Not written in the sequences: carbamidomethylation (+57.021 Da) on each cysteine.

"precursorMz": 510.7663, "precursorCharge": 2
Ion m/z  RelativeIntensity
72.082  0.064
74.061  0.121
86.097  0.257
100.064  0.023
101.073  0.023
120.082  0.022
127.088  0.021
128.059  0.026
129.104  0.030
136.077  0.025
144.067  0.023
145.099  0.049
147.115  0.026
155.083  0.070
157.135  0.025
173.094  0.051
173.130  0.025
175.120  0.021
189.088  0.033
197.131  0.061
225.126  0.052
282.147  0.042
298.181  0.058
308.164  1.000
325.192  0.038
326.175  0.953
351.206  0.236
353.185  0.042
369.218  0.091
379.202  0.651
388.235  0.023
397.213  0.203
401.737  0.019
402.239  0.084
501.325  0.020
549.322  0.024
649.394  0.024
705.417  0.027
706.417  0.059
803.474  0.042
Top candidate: DDQIFLNR (unlikely)
Precursor neutral mass: 1019.518 Da
Assignments: immonium L/I 86.097, y3 402.239, y4 549.322, immonium F 120.082, y1 175.120

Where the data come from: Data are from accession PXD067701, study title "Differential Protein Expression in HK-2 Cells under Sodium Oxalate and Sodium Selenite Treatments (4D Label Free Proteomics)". The sample analysed here came from Homo sapiens. The sample: strain: HK-2; material: cells. Protease used: trypsin. Recorded with HCD fragmentation (instrument: Q Exactive).